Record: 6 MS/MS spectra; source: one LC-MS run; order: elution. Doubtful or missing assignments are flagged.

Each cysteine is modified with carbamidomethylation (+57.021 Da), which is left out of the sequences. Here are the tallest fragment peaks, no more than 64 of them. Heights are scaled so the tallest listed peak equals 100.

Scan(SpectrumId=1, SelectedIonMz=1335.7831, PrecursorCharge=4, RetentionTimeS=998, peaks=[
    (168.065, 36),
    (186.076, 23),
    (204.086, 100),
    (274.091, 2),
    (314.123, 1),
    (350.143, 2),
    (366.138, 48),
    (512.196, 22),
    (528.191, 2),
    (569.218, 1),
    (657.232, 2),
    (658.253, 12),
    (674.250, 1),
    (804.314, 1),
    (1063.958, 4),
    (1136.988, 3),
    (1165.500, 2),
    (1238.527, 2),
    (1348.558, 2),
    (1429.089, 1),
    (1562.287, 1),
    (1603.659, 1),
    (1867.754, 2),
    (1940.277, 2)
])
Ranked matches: no reliable match

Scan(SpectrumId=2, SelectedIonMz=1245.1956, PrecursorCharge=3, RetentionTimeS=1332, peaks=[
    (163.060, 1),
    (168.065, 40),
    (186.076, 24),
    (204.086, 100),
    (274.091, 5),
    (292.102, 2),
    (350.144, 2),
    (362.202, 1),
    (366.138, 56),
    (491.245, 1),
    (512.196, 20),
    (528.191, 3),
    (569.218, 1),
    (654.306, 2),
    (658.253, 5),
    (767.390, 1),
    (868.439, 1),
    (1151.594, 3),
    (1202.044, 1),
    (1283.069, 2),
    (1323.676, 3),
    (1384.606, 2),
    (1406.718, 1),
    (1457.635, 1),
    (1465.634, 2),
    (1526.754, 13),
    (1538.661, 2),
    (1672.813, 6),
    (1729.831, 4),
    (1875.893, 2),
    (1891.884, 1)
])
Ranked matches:
1. IVNETLYENTK with an N-glycan of about 2409 Da, composition not settled, taking the precursor as the M+1 isotope peak | 0.90
Fragment assignments:
ion	m/z
oxonium HexNAc-2H2O	168.07
oxonium HexNAc-H2O	186.08
oxonium HexNAc	204.09
oxonium NeuAc-H2O	274.09
oxonium NeuAc	292.10
y_3+	362.20
oxonium HexHexNAc	366.14
y_4+	491.25
oxonium HexHexNAcFuc	512.20
oxonium Hex2HexNAc	528.19
y_5+	654.31
y_6+	767.39
y_7+	868.44
Y0+	1323.68
Y1+	1526.75
Y1+Fuc+	1672.81
Y2+	1729.83
Y2+Fuc+	1875.89
Y3+	1891.88

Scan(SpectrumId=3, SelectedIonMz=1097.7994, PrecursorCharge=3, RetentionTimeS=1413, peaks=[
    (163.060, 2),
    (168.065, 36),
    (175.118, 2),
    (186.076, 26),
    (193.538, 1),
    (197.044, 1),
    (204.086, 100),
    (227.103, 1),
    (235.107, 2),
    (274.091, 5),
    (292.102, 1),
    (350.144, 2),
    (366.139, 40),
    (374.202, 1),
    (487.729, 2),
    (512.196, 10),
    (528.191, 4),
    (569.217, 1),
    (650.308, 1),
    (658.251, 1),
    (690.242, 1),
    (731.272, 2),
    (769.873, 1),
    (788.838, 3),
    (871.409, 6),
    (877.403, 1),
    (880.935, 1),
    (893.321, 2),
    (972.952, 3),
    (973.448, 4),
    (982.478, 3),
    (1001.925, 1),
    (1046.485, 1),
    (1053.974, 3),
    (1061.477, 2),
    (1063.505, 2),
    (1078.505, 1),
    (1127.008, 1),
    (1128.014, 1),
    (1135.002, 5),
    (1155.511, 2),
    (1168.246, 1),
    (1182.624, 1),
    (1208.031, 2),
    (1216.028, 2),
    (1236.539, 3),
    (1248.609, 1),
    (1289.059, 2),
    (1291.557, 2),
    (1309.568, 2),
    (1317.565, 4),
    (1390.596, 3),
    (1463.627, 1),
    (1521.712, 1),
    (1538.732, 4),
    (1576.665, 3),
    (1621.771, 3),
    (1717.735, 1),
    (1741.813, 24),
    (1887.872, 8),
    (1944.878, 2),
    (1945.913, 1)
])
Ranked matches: not identified

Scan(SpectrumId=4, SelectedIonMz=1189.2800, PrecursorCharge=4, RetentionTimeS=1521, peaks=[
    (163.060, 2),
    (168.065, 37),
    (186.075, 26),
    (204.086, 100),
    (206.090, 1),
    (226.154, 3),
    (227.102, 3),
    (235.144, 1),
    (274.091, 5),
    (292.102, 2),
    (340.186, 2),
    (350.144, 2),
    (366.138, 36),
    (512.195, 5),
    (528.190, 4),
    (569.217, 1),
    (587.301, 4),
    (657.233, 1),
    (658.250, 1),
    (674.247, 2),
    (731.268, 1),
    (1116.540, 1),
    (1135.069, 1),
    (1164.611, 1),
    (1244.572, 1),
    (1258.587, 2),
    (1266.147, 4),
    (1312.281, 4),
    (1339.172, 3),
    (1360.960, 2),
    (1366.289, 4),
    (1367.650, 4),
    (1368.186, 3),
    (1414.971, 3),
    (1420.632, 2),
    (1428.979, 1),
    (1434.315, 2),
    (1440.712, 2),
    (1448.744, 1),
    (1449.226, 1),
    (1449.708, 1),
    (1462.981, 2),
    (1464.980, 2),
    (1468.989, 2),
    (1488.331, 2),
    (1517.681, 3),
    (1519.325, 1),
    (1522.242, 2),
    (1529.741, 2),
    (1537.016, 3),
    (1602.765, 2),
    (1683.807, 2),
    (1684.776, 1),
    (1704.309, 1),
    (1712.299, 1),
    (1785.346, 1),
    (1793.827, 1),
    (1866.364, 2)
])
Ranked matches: unassigned

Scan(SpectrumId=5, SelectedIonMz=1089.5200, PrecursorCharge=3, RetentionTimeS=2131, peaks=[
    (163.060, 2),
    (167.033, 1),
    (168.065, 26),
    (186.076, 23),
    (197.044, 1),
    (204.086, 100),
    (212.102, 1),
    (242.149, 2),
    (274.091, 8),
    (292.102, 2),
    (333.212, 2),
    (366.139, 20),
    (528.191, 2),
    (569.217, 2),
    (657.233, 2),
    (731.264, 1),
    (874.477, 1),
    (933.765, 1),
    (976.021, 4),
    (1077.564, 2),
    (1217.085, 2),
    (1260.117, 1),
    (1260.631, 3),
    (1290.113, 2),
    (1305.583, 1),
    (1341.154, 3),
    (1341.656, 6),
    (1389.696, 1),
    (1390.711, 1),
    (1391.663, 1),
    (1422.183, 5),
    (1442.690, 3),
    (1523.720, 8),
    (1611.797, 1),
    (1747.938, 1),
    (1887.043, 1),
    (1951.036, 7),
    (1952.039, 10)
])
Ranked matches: no reliable match

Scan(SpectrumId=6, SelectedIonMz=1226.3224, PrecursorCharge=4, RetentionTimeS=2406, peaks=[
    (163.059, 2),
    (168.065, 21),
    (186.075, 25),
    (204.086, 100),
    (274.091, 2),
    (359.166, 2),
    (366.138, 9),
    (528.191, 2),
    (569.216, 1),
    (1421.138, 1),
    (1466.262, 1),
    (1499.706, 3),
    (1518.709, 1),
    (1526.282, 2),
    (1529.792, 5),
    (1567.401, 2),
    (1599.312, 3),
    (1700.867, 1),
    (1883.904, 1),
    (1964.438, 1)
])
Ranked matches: no confident match

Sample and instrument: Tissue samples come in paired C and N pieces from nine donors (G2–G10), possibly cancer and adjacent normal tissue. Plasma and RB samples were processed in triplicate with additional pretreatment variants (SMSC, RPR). Protease for the digest: trypsin. The spectra were recorded with HCD fragmentation.